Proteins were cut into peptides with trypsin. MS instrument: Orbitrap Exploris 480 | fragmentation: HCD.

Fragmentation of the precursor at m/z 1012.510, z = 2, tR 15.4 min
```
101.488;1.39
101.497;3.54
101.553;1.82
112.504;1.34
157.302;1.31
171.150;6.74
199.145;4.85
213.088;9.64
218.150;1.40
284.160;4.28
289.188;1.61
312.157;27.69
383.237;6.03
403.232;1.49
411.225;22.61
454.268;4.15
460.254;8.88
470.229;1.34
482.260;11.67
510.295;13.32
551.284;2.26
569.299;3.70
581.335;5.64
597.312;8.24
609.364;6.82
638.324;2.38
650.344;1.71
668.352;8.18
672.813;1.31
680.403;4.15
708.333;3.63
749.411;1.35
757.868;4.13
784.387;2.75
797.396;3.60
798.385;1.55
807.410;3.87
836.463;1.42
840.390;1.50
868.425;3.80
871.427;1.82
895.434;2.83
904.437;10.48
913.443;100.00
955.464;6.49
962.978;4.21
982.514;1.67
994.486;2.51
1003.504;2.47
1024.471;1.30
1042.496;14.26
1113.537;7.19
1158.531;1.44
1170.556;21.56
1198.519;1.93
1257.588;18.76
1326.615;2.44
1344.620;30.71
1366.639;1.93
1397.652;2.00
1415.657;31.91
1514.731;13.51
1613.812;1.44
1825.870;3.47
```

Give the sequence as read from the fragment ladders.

The precursor at m/z 1012.510 with charge 2+ has a neutral mass of 2023.005 Da.

From the C-terminus, the y series, with water plus one proton (19.018) as its origin:
y2 218.150: +199.132 = a gap (could be A + K, in either order)
y3 289.188: +71.038 = A
y4 403.232: +114.044 = N
y5 460.254: +57.022 = G
y6 597.312: +137.058 = H
y7 668.352: +71.040 = A
y8 797.396: +129.044 = E
y9 868.425: +71.029 = A
y10 955.464: +87.039 = S
y11 1042.496: +87.032 = S
y12 1113.537: +71.041 = A
y13 1170.556: +57.019 = G
y14 1257.588: +87.032 = S
y15 1344.620: +87.032 = S
y16 1415.657: +71.037 = A
y17 1514.731: +99.074 = V
y18 1613.812: +99.081 = V
The whole peptide (MH+) lies 410.20 above the last y ion, matching an unresolved gap

b ladder, read from the N-terminal end, beginning with a proton (1.007):
b2 199.145: +198.138 = possibly V + V
b4 411.225: +212.080 = a gap (could be D + P, in either order)
b5 510.295: +99.070 = V
b6 609.364: +99.069 = V
b7 680.403: +71.039 = A

So far the sequence reads [198.138][212.080]VVASSGASSAEAHGNA[199.132], with masses in place of the unread parts.

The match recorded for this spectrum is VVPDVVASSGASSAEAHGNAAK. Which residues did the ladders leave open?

198.138 = VV (calculated 198.137)
212.080 = PD (calculated 212.080)
199.132 = AK (calculated 199.132)
The whole peptide comes to 2022.997 Da, against 2023.005 measured.

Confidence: high
Assigned peaks: 218.150 (y(2)); 289.188 (y(3)); 403.232 (y(4)); 460.254 (y(5)); 597.312 (y(6)); 668.352 (y(7)); 797.396 (y(8)); 868.425 (y(9)); 955.464 (y(10)); 1042.496 (y(11)); 1113.537 (y(12)); 1170.556 (y(13)); 1257.588 (y(14)); 1344.620 (y(15)); 672.813 (y(15)^2); 1415.657 (y(16)); 708.333 (y(16)^2); 1514.731 (y(17)); 757.868 (y(17)^2); 1613.812 (y(18)); 807.410 (y(18)^2); 1825.870 (y(20)); 913.443 (y(20)^2); 962.978 (y(21)^2); 199.145 (b(2)); 411.225 (b(4)); 510.295 (b(5)); 609.364 (b(6)); 680.403 (b(7)); 1326.615 (y(15)-H2O); 1397.652 (y(16)-H2O); 904.437 (y(20)-H2O^2); 836.463 (b(9)-H2O); 895.434 (b(20)-NH3^2); 171.150 (a(2)); 1003.504 (parent-H2O^2); 213.088 (int. PD); 312.157 (int. VPD); 482.260 (int. PDVVA); 569.299 (int. PDVVAS)